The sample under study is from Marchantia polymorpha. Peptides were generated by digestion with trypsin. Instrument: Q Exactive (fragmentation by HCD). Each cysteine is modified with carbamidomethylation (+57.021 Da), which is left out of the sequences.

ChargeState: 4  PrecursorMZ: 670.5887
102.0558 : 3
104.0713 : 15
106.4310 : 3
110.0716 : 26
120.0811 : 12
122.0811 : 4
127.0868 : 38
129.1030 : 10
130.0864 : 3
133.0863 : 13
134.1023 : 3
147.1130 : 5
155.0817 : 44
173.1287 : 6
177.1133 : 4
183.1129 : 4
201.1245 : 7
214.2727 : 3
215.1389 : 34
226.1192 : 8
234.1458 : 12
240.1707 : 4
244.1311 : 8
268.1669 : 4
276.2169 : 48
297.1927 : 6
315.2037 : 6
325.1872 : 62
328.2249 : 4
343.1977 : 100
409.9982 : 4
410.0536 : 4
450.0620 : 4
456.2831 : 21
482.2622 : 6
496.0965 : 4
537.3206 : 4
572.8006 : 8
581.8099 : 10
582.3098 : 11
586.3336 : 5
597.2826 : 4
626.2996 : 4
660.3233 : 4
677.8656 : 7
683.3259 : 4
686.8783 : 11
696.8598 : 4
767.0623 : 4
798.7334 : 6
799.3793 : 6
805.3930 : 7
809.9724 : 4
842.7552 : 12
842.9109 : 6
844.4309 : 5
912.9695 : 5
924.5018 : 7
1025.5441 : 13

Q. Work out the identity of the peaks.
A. [(147.1130, "y(1)"), (234.1458, "y(2)"), (482.2622, "y(4)"), (597.2826, "y(5)"), (924.5018, "y(8)"), (1025.5441, "y(9)"), (581.8099, "y(10)(2+)"), (686.8783, "y(12)(2+)"), (912.9695, "y(16)(2+)"), (155.0817, "b(2)"), (268.1669, "b(3)"), (683.3259, "b(6)"), (767.0623, "b(21)(3+)"), (129.1030, "y(1)-18"), (130.0864, "y(1)-17"), (572.8006, "y(10)-18(2+)"), (677.8656, "y(12)-18(2+)"), (127.0868, "a(2)"), (240.1707, "a(3)"), (328.2249, "TII internal"), (110.0716, "imm H"), (120.0811, "imm F"), (582.3098, "y(10)(2+)+i")]

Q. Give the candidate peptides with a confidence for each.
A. GPLDNWATHLSDPLHTTIIDTFSK, 99%

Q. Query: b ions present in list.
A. b2, b3, b6 and b21.

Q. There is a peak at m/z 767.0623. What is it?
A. m/z 767.0623 is b(21)(3+): the first 21 residues (GPLDNWATHLSDPLHTTIIDT), charge 3+.

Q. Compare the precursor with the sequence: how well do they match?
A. Using the theoretical m/z of 670.5908, one obtains an error of -3.1 ppm.

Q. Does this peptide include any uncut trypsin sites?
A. The peptide contains none.